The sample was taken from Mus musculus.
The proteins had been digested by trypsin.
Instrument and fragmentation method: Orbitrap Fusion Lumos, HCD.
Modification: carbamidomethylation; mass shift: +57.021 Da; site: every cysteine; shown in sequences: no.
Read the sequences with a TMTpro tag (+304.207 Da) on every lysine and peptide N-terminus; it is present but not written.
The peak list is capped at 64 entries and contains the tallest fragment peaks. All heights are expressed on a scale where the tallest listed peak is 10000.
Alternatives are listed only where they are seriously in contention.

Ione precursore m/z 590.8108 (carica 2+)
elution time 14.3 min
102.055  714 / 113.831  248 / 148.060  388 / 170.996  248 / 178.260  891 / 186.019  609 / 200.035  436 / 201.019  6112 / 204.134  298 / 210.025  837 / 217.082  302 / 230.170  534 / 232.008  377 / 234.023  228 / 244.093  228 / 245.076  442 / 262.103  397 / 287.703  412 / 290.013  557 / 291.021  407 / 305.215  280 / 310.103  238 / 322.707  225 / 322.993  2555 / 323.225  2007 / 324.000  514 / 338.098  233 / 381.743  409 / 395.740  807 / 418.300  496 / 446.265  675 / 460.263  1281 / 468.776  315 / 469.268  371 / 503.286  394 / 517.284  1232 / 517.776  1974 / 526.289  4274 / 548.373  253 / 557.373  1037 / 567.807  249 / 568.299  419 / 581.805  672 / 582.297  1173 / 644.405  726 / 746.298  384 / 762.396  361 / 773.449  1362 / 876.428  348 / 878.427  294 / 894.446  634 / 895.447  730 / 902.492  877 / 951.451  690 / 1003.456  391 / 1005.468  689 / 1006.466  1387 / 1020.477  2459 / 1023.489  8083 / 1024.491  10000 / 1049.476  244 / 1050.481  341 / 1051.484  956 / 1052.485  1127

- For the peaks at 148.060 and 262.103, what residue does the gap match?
  A residue mass of 114.043, that of asparagine (N), matches the observed gap of 114.043.

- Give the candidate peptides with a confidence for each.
  LRSEENE 0.95

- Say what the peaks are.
  102.06 = E immonium | 148.06 = y1 | 244.09 = y2-H2O | 245.08 = y2-NH3 | 262.10 = y2 | 305.22 = tag ion | 395.74 = b4^2+ | 418.30 = b1 | 460.26 = b5^2+ | 517.28 = b6^2+ | 557.37 = b2-NH3 | 581.81 = precursor-H2O^2+ | 582.30 = precursor-NH3^2+ | 644.41 = b3-NH3 | 746.30 = y6-NH3 | 773.45 = b4-NH3 | 902.49 = b5-NH3

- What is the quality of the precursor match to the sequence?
  The calculated m/z is 590.8101, so the error is +1.2 ppm.